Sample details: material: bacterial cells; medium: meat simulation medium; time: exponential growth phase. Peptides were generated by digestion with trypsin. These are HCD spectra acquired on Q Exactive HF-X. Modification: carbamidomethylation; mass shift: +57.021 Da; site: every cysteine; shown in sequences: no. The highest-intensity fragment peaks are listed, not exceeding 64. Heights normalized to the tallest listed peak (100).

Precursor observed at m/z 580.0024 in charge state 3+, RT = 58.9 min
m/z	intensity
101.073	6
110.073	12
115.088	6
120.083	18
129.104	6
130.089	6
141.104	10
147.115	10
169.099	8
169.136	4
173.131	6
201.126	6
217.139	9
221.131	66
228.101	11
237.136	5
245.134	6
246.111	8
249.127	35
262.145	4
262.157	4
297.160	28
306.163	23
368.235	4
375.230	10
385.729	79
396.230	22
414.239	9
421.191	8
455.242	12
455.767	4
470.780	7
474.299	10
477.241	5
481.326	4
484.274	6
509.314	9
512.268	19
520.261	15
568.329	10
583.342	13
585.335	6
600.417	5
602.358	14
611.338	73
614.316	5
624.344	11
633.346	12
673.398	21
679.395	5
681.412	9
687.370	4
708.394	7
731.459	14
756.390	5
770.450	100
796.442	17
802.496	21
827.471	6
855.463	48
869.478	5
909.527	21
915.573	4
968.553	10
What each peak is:
* 101.073 = Imm-Q
* 110.073 = Imm-H
* 120.083 = Imm-F
* 129.104 = y1-H2O
* 130.089 = y1-NH3
* 141.104 = internal PA-CO
* 147.115 = y1
* 169.099 = internal PA
* 237.136 = internal HV
* 262.145 = y2
* 297.160 = internal PAQ
* 375.230 = y3
* 385.729 = y7^2+
* 396.230 = internal PAQV
* 474.299 = y4
* 484.274 = a5
* 509.314 = internal PAQVL
* 512.268 = b5
* 583.342 = a6
* 585.335 = y5-NH3
* 602.358 = y5
* 611.338 = b6
* 624.344 = b12-NH3^2+
* 673.398 = y6
* 708.394 = b7
* 770.450 = y7
* 796.442 = b15^2+
* 827.471 = a8
* 855.463 = b8
* 968.553 = b9
Candidate: GGFIHVPFIPAQVLDK, probability 99%
Cleavages seen: 11 of 15; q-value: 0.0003; Taxon: Carnobacterium maltaromaticum